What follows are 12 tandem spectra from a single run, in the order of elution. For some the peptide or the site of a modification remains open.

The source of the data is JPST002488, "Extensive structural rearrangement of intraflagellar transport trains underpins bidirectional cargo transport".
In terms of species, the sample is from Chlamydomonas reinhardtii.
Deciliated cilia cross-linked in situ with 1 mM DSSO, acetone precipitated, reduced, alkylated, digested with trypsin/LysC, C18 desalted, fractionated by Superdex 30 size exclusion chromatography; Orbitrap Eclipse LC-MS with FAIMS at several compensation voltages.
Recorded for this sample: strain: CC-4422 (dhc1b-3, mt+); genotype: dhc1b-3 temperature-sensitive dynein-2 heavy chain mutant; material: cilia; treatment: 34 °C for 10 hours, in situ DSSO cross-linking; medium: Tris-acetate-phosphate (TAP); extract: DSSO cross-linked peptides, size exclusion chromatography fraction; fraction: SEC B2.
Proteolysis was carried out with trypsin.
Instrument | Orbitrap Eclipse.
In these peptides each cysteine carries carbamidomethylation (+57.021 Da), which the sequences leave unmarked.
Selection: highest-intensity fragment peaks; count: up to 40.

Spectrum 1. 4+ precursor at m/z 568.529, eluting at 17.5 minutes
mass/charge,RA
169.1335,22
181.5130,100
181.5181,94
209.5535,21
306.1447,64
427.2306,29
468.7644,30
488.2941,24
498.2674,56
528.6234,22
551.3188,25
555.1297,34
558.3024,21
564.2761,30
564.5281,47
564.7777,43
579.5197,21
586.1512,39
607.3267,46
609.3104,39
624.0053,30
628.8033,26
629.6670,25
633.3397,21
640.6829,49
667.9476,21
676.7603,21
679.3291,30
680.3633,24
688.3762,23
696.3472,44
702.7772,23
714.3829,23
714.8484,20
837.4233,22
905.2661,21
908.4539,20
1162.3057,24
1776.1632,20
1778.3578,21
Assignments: {"488.2941": "y5", "837.4233": "y8 +GEY", "908.4539": "y9 +A", "564.7777": "y11(2+) +GY", "628.8033": "y13(2+) +GA", "679.3291": "y14(2+) +T", "714.8484": "y15(2+) +A", "696.3472": "b7", "564.2761": "parent-17(4+)", "564.5281": "parent-17(4+) M+1"}
Top hit: HGPGLYAFATGAGYAGEYAGGKR [0.90]
Share of listed intensity explained: 23% | Protein match: Flagellar radial spoke protein 1 (RSP1, Q27YU0) | Precursor neutral mass: 2270.087 Da

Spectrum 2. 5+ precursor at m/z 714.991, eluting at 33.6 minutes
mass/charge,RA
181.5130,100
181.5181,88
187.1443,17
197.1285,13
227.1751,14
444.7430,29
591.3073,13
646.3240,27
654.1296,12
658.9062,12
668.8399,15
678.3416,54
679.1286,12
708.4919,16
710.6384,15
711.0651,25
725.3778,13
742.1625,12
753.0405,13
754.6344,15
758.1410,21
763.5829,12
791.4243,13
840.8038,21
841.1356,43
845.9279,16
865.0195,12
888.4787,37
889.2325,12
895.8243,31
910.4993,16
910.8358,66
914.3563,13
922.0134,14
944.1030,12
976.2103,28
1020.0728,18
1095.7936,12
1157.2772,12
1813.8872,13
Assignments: {"591.3073": "y5", "678.3416": "y6 +S", "791.4243": "y7 +I", "888.4787": "y8 +P", "444.7430": "y8(2+)", "910.4993": "y25(3+)", "646.3240": "b6", "840.8038": "b24(3+)", "197.1285": "b2-18", "187.1443": "a2", "841.1356": "b24(3+) M+1"}
Top hit: LTGCTLPVPGHGHVVLARPSPILFYPISSTEVR [0.60]
Precursor neutral mass: 3569.919 Da

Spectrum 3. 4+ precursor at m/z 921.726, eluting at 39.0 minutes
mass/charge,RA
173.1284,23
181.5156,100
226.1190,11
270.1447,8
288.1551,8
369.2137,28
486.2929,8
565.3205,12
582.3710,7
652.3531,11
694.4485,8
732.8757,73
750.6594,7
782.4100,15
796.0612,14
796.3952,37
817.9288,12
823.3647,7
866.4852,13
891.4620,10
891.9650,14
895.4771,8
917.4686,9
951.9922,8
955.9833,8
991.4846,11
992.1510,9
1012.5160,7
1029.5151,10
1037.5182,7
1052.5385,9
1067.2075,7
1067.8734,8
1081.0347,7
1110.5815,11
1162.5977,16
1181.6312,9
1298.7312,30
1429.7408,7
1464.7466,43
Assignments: {"565.3205": "y5", "652.3531": "y6 +S", "866.4852": "y8 +TL", "1181.6312": "y11 +SDL", "1464.7466": "y14 +PAD", "732.8757": "y14(2+)", "782.4100": "y15(2+) +V", "817.9288": "y16(2+) +A", "891.4620": "y17(2+) +F", "955.9833": "y18(2+) +E", "1037.5182": "y19(2+) +Y", "1081.0347": "y20(2+) +S", "796.0612": "y22(3+) +PQ", "991.4846": "y27(3+)", "288.1551": "b3 +TVS", "486.2929": "b5 +VV", "1298.7312": "b12", "951.9922": "b17(2+)", "1110.5815": "b20(2+) +FAV", "270.1447": "b3-18", "369.2137": "b4-18", "694.4485": "b7-18", "1052.5385": "b19-17(2+)", "173.1284": "a2", "917.4686": "parent-17(4+)", "226.1190": "internal-QP", "796.3952": "y22(3+) M+1", "891.9650": "y17(2+) M+1"}
Top hit: TVSVVLINKTDQPQSYEFAVPADSDLTLSPHVGR [0.90]
Share of listed intensity explained: 70% | Protein match: Cilia- and flagella-associated protein 74 (CFAP74, D4P3R7) | Precursor neutral mass: 3682.875 Da

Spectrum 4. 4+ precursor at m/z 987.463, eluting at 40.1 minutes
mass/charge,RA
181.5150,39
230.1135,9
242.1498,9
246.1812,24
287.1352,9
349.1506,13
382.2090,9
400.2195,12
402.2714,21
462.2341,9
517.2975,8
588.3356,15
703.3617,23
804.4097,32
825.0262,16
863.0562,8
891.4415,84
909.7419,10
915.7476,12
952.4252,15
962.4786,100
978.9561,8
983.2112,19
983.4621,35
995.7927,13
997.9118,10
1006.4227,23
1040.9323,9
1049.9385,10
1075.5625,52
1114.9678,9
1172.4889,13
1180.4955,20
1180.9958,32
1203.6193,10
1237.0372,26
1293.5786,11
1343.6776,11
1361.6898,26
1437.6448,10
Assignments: {"246.1812": "y2 +VK", "402.2714": "y4 +GV", "517.2975": "y5 +D", "588.3356": "y6 +A", "703.3617": "y7 +D", "804.4097": "y8 +T", "891.4415": "y9 +S", "962.4786": "y10 +A", "1075.5625": "y11 +L", "1203.6193": "y12 +Q", "1361.6898": "y14 +GT", "242.1498": "b3 +AGL", "1006.4227": "b18(2+)", "1049.9385": "b19(2+) +S", "1180.4955": "b21(2+) +FN", "1237.0372": "b22(2+) +I", "1293.5786": "b23(2+) +L", "1343.6776": "y14-18", "997.9118": "b18-17(2+)", "1040.9323": "b19-18(2+)", "1114.9678": "b20-17(2+)", "983.2112": "parent-17(4+)", "230.1135": "internal-TQ", "287.1352": "internal-GTQ", "349.1506": "internal-SFN", "400.2195": "internal-LGTQ", "462.2341": "internal-SFNI", "983.4621": "parent-17(4+) M+1", "1180.9958": "b21(2+) M+1"}
Top hit: AGLCTQTYYGHQNSCNGVSFNILGTQLASTDADGVVK [0.90]
Share of listed intensity explained: 81% | Protein match: Flagellar WD repeat-containing protein Pf20 (PF20, P93107) | Precursor neutral mass: 3945.823 Da

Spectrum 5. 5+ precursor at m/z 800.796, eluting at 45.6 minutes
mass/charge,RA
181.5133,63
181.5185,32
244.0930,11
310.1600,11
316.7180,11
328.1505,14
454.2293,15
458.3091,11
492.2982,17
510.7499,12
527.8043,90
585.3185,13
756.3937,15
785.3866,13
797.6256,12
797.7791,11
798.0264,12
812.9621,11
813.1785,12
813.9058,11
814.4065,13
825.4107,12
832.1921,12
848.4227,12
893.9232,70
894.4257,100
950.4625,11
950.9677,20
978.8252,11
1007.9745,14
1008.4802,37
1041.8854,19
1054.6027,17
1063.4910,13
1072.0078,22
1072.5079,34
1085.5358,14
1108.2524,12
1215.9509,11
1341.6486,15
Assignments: {"458.3091": "y4", "1054.6027": "y9", "527.8043": "y9(2+)", "585.3185": "y10(2+) +D", "756.3937": "y13(2+) +NLD", "813.9058": "y14(2+) +D", "893.9232": "y15(2+) +C", "950.4625": "y16(2+) +I", "1007.9745": "y17(2+) +D", "1072.0078": "y18(2+) +Q", "1063.4910": "y18-17(2+)", "328.1505": "internal-PET", "454.2293": "internal-PIQD", "814.4065": "y14(2+) M+1", "894.4257": "y15(2+) M+1", "950.9677": "y16(2+) M+1", "1072.5079": "y18(2+) M+1"}
Top hit: MTTTALQAMATAKPETPIQDICDNLDDPRDVEIVAR [0.90]
Share of listed intensity explained: 56% | Protein match: TmcB/TmcC TPR repeats domain-containing protein (CHLRE_01g004157v5, A0A2K3E4W9) | Precursor neutral mass: 3998.944 Da

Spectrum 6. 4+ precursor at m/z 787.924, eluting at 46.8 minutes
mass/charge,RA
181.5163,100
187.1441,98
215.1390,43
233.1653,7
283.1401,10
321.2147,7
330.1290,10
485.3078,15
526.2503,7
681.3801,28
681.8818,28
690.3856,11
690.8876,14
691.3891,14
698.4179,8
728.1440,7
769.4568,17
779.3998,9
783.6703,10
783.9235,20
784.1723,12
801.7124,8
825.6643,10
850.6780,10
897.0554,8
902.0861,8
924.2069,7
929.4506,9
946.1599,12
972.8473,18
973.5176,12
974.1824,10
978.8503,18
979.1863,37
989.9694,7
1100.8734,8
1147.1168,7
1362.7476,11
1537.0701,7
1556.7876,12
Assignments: {"485.3078": "y5", "698.4179": "y8 +AAA", "769.4568": "y9 +A", "690.3856": "y16(2+)", "978.8503": "y31(3+)", "215.1390": "b2 +TI", "1362.7476": "y16-17", "526.2503": "b5-18", "187.1441": "a2", "783.6703": "parent-17(4+)", "283.1401": "internal-PGQ", "330.1290": "internal-VDD", "690.8876": "y16(2+) M+1", "691.3891": "y16(2+) M+2", "783.9235": "parent-17(4+) M+1", "784.1723": "parent-17(4+) M+2", "979.1863": "y31(3+) M+1"}
Top hit: TIVDDVTIAVEKAEGVEPGQASAVAAAAPLGAK [0.60]
Precursor neutral mass: 3147.667 Da

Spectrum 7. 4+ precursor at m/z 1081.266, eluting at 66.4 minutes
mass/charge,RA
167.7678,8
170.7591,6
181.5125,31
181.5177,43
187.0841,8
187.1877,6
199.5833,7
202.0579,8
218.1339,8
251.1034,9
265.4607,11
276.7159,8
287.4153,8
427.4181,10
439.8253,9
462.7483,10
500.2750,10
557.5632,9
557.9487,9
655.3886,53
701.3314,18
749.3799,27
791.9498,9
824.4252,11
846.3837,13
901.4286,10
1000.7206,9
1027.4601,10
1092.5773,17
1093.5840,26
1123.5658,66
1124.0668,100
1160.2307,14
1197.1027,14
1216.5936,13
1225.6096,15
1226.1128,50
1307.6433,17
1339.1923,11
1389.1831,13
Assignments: {"655.3886": "y6", "462.7483": "y9(2+) +PGD", "1092.5773": "y11 +PA", "1123.5658": "y20(2+)", "749.3799": "y20(3+)", "1197.1027": "y21(2+) +F", "1225.6096": "y22(2+) +G", "846.3837": "b8", "701.3314": "internal-PPMLFD", "1124.0668": "y20(2+) M+1"}
Top hit: VMVSTCPAPPMLFDYYGFPPETYQFKYPAPGDPALAQR [0.60]
Precursor neutral mass: 4321.035 Da

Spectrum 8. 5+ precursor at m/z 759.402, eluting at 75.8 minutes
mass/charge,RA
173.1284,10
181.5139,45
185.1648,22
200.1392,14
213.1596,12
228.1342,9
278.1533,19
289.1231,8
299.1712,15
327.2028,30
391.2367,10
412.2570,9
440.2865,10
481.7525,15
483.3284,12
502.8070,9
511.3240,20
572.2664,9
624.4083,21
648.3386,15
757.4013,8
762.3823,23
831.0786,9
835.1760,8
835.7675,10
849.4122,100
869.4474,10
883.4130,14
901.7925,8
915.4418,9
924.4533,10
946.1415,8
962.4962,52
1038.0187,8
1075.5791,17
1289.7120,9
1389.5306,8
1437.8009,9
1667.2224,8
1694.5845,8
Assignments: {"278.1533": "y2 +MK", "391.2367": "y3 +I", "648.3386": "y5 +QE", "762.3823": "y6 +N", "849.4122": "y7 +S", "962.4962": "y8 +L", "481.7525": "y8(2+)", "1075.5791": "y9 +L", "1289.7120": "y11 +TL", "213.1596": "b2 +VL", "327.2028": "b3 +N", "440.2865": "b4 +L", "511.3240": "b5 +A", "624.4083": "b6 +I", "185.1648": "a2", "483.3284": "a5", "200.1392": "internal-LN-28", "228.1342": "internal-LN", "299.1712": "internal-NLA", "412.2570": "internal-LNLA"}
Top hit: VLNLAISPNEEHLVASLENNQAFTLLLSNQEIMK [0.90]
Share of listed intensity explained: 67% | Protein match: Uncharacterized protein (CHLRE_04g217914v5, A0A2K3DTF4) | Precursor neutral mass: 3791.974 Da

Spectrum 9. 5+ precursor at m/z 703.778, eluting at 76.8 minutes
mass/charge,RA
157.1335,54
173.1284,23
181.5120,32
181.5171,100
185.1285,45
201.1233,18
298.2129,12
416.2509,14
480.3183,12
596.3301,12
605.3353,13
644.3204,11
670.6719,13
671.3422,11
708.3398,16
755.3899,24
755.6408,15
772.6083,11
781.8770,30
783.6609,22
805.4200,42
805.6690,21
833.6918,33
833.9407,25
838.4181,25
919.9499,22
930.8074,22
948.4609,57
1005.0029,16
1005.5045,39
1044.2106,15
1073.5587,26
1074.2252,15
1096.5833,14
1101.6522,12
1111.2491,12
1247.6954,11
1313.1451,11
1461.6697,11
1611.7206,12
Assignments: {"416.2509": "y4", "708.3398": "y12(2+)", "781.8770": "y13(2+) +F", "838.4181": "y14(2+) +L", "919.9499": "y15(2+) +Y", "948.4609": "y16(2+) +G", "1005.0029": "y17(2+) +L", "930.8074": "y24(3+)", "1044.2106": "y27(3+) +IIN", "185.1285": "b2 +AL", "298.2129": "b3 +I", "480.3183": "b5-18", "157.1335": "a2"}
Top hit: ALISIINPHAVYTILGYLFECMDAKKHPATK [0.90]
Share of listed intensity explained: 37% | Protein match: Elongation factor 3 (CHLRE_04g222700v5, A8ISZ1) | Precursor neutral mass: 3513.854 Da

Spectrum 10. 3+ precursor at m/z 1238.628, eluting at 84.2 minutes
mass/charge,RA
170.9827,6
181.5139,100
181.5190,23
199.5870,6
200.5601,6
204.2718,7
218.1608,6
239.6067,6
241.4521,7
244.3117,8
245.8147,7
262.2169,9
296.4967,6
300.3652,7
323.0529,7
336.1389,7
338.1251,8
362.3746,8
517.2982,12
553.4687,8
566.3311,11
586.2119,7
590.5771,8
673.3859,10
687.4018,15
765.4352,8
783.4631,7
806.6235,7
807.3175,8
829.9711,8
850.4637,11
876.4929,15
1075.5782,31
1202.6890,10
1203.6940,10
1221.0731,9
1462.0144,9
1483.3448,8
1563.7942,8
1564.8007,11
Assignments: {"517.2982": "y4", "687.4018": "y6 +GI", "850.4637": "y7 +Y", "1075.5782": "y9 +PQ", "1563.7942": "y13", "1221.0731": "y22(2+)", "876.4929": "b9", "566.3311": "b12(2+) +LAA", "1202.6890": "b13 +A", "1203.6940": "b13 M+1", "1564.8007": "y13 M+1"}
Top hit: EALLHVAAALAAAAAAEEGGFTDPYLDPQYGIQLEK [0.90]
Share of listed intensity explained: 30% | Protein match: adenylate kinase (CHLRE_06g249900v5, A8HYW3) | Precursor neutral mass: 3712.862 Da

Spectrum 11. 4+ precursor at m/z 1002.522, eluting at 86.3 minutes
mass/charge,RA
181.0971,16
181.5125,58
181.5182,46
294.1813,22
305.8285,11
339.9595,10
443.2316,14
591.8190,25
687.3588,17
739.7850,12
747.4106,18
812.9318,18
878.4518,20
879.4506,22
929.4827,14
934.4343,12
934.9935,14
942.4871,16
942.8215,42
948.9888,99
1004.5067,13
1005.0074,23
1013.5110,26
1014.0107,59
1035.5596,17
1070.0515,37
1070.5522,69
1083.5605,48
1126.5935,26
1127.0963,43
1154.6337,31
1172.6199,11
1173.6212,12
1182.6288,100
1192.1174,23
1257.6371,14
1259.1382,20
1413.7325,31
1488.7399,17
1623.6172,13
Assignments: {"1035.5596": "y10", "1172.6199": "y11 +H", "948.9888": "y17(2+)", "1013.5110": "y18(2+) +E", "1070.0515": "y19(2+) +L", "1126.5935": "y20(2+) +I", "1192.1174": "y21(2+) +M", "1257.6371": "y22(2+) +M", "942.4871": "y25(3+) +PTL", "1083.5605": "b10", "1182.6288": "b11 +V", "591.8190": "b11(2+)", "747.4106": "b14(2+) +PTL", "812.9318": "b15(2+) +M", "878.4518": "b16(2+) +M", "934.9935": "b17(2+) +I", "1004.5067": "y18-18(2+)", "1154.6337": "a11", "443.2316": "internal-PTLM", "687.3588": "internal-PTLMMI", "942.8215": "y25(3+) M+1", "1005.0074": "y18-18(2+) M+1", "1014.0107": "y18(2+) M+1", "1070.5522": "y19(2+) M+1", "1127.0963": "y20(2+) M+1", "1173.6212": "y11 M+1"}
Top hit: SLIRPDVNMGVPTLMMILEPNVVWEHTQAFVSAVGR [0.90]
Share of listed intensity explained: 73% | Protein match: Uncharacterized protein (CHLRE_05g243801v5, A0A2K3DSB2) | Precursor neutral mass: 4006.059 Da

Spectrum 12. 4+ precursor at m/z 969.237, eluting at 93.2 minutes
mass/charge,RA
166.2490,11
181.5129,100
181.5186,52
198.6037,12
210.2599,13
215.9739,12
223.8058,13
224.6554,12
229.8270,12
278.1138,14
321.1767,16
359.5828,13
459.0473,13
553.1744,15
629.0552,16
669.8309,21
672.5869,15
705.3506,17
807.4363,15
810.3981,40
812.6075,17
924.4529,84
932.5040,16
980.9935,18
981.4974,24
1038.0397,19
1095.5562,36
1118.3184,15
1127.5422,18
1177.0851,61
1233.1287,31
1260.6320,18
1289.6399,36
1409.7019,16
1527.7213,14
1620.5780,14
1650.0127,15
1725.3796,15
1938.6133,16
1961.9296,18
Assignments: {"321.1767": "y3 +SSK", "1289.6399": "y11", "810.3981": "y14(2+) +TTQ", "924.4529": "y16(2+) +DI", "980.9935": "y17(2+) +L", "1233.1287": "y21(2+)", "981.4974": "y25(3+)", "932.5040": "b8", "1095.5562": "b9 +Y", "1409.7019": "b12 +NEA"}
Top hit: VSVQYLEIYNEALYDLLDITTQPHEISIYESSK [0.90]
Share of listed intensity explained: 34% | Protein match: Kinesin-like protein (CHLRE_10g427750v5, A0A2K3D9M1) | Precursor neutral mass: 3872.919 Da